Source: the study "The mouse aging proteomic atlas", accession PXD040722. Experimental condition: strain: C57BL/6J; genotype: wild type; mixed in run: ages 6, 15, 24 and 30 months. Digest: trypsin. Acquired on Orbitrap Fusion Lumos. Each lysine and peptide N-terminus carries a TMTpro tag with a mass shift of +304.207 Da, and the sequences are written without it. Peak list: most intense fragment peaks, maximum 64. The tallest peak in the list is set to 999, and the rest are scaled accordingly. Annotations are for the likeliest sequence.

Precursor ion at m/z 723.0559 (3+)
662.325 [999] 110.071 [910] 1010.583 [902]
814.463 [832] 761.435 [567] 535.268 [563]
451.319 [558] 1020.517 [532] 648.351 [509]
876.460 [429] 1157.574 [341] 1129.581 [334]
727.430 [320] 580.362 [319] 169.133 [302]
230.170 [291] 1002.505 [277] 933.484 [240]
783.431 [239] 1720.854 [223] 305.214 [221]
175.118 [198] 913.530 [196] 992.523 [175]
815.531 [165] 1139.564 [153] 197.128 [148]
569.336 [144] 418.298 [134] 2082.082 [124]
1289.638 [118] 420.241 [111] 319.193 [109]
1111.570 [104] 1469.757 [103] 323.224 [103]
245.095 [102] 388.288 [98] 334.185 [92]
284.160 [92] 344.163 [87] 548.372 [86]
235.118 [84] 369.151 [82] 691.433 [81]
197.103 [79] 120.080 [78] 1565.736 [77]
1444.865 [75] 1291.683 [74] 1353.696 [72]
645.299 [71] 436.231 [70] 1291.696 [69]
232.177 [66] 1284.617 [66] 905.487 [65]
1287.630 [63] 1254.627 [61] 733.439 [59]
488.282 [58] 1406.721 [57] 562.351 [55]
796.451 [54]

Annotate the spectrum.
451.319 y1 +K
580.362 y2 +E
727.430 y3 +F
814.463 y4 +S
913.530 y5 +V
1010.583 y6 +P
1291.696 y9 +GSH
1406.721 y10 +N[Deamidated]
420.241 b1 +D
535.268 b2 +D
648.351 b3 +I
761.435 b4 +L
876.460 b5 +N[Deamidated]
933.484 b6 +G
1020.517 b7 +S
1157.574 b8 +H
1254.627 b9 +P
1353.696 b10 +V
562.351 y2-H2O
796.451 y4-H2O
1002.505 b7-H2O
1139.564 b8-H2O
733.439 a4
905.487 a6
992.523 a7
1129.581 a8
169.133 int PV-CO
197.128 int PV
235.118 int HP
284.160 int PVS
334.185 int HPV
110.071 Imm-H
120.080 Imm-F
305.214 cleaved tag

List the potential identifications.
- DDILN[Deamidated]GSHPVSFEK - 99%

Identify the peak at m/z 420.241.
The ion b1 accounts for m/z 420.241: the first residue (D), charge 1+.

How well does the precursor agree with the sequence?
By calculation the m/z is 723.0557, which means an error of +0.2 ppm.

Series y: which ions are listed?
y1, y2, y3, y4, y5, y6, y9 and y10.

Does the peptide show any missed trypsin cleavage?
None present.